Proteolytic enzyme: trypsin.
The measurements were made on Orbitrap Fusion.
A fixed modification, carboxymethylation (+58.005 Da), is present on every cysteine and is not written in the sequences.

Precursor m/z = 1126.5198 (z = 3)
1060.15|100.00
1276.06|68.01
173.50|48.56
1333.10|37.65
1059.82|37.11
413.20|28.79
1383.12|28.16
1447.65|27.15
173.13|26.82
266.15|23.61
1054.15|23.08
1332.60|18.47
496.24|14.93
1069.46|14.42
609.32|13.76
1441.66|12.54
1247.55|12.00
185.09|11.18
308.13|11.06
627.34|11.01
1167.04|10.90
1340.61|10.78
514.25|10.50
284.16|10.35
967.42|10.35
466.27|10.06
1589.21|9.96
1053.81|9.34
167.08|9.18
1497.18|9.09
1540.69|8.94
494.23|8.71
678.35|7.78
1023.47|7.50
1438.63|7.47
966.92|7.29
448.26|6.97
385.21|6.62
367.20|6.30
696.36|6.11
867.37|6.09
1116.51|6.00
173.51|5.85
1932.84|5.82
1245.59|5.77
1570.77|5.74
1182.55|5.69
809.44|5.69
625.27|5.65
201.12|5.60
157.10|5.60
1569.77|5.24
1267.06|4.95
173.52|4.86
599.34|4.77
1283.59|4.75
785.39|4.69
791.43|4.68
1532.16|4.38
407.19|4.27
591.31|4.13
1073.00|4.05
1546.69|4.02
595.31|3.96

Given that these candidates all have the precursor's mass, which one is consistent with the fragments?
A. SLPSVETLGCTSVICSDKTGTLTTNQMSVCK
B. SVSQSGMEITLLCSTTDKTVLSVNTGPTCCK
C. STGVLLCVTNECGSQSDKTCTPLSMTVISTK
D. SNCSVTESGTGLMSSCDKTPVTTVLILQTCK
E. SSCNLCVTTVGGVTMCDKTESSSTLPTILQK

Option A.

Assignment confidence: 0.99
Marked peaks: 157.10 -> int. PS-CO | 167.08 -> int. PS-H2O | 173.13 -> a_2 | 185.09 -> int. PS | 201.12 -> b_2 | 266.15 -> int. PSV-H2O | 284.16 -> int. PSV | 308.13 -> y_2 | 367.20 -> b_4-H2O | 385.21 -> b_4 | 407.19 -> y_3 | 413.20 -> int. PSVE | 466.27 -> b_5-H2O | 494.23 -> y_4 | 514.25 -> int. PSVET | 595.31 -> b_6-H2O | 625.27 -> y_5 | 627.34 -> int. PSVETL | 696.36 -> b_7-H2O | 785.39 -> y_14++ | 809.44 -> b_8-H2O | 867.37 -> y_7 | 966.92 -> y_17++ | 967.42 -> y_17++ isotope | 1023.47 -> y_18++ | 1059.82 -> y_29+++ | 1060.15 -> y_29+++ isotope | 1069.46 -> y_9 | 1073.00 -> y_19++ | 1116.51 -> y_20++ | 1167.04 -> y_21++ | 1182.55 -> y_10 | 1247.55 -> y_22++ | 1267.06 -> y_23-H2O++ | 1276.06 -> y_23++ | 1283.59 -> y_11 | 1332.60 -> y_24++ | 1333.10 -> y_24++ isotope | 1340.61 -> y_12 | 1383.12 -> y_25++ | 1438.63 -> y_26-H2O++ | 1441.66 -> y_13 | 1447.65 -> y_26++ | 1497.18 -> y_27++ | 1540.69 -> y_28++ | 1569.77 -> y_14 | 1570.77 -> y_14 isotope | 1589.21 -> y_29++ | 1932.84 -> y_17